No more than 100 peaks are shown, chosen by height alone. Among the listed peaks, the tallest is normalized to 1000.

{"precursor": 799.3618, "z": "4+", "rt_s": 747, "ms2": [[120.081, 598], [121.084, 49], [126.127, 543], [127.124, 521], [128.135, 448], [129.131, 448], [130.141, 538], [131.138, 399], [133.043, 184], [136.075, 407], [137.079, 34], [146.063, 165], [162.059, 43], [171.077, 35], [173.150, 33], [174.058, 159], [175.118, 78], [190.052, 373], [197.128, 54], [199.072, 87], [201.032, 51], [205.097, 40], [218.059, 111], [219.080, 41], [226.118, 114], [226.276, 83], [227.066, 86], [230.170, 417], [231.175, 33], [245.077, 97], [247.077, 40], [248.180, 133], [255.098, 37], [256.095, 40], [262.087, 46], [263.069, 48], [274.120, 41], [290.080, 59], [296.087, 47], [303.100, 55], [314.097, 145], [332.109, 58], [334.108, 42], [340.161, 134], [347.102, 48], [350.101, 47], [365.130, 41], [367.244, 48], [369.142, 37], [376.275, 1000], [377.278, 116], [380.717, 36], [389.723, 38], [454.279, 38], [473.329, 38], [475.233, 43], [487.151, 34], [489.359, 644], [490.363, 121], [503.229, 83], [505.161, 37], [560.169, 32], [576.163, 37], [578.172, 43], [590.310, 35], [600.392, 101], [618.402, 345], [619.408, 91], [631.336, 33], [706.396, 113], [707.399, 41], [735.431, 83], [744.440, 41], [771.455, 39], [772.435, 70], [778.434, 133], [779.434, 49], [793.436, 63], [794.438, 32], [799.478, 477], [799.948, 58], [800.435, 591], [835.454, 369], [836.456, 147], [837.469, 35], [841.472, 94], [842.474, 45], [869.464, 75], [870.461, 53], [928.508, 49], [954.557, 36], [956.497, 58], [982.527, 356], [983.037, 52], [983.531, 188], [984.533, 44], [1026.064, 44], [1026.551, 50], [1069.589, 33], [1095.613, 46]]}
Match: (ac)-MEDSM(ox)DMDMSPLRPQNYLFGC(cam)ELK(tmt) [0.50]; (ac)-MEDSMDM(ox)DMSPLRPQNYLFGC(cam)ELK(tmt) [0.40]; (ac)-MEDSMDMDM(ox)SPLRPQNYLFGC(cam)ELK(tmt) [0.05]
Protein's organism: Homo sapiens | Precursor neutral mass: 3193.418 Da
Marked peaks (best match): imm. F (120.081) | imm. F M+1 (121.084) | tag reporter (126.127) | tag reporter (127.124) | tag reporter (128.135) | tag reporter (129.131) | tag reporter (130.141) | tag reporter (131.138) | imm. C(cam) (133.043) | imm. Y (136.075) | imm. Y M+1 (137.079) | a1 (146.063) | b1 (174.058) | FG internal (205.097) | GC(cam) internal (218.059) | MS internal (219.080) | PQ internal (226.118) | ED-H2O internal (227.066) | cleaved tag (230.170) | cleaved tag M+1 (231.175) | ED internal (245.077) | DM internal (247.077) | C(cam)E-CO internal (262.087) | M(ox)D internal (263.069) | C(cam)E internal (290.080) | b2 (303.100) | EDS-H2O internal (314.097) | EDS internal (332.109) | DMS internal (334.108) | PQN internal (340.161) | GC(cam)E internal (347.102) | DSM(ox) internal (350.101) | FGC(cam) internal (365.130) | PLR internal (367.244) | y1 (376.275) | y1 M+1 (377.278) | y4-H2O 2+ (380.717) | y4 2+ (389.723) | SPLR internal (454.279) | b4-H2O (487.151) | y2 (489.359) | y2 M+1 (490.363) | PQNY internal (503.229) | b4 (505.161) | y3-H2O (600.392) | y3 (618.402) | y3 M+1 (619.408) | PLRPQN internal (706.396) | PLRPQN internal M+1 (707.399) | y4 (778.434) | y4 M+1 (779.434) | y5 (835.454) | y5 M+1 (836.456) | y6 (982.527) | y6 M+1 (983.531) | y6 M+2 (984.533) | y15 2+ (1026.064) | y7 (1095.613)

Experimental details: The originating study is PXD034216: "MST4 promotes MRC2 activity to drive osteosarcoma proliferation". The material is from Homo sapiens. Experimental condition: strain: SaOS-2; material: osteosarcoma cells; tmt mix: MST4 overexpression and empty vector control, three replicates each. Proteolysis: trypsin. Acquired on Orbitrap Fusion with HCD.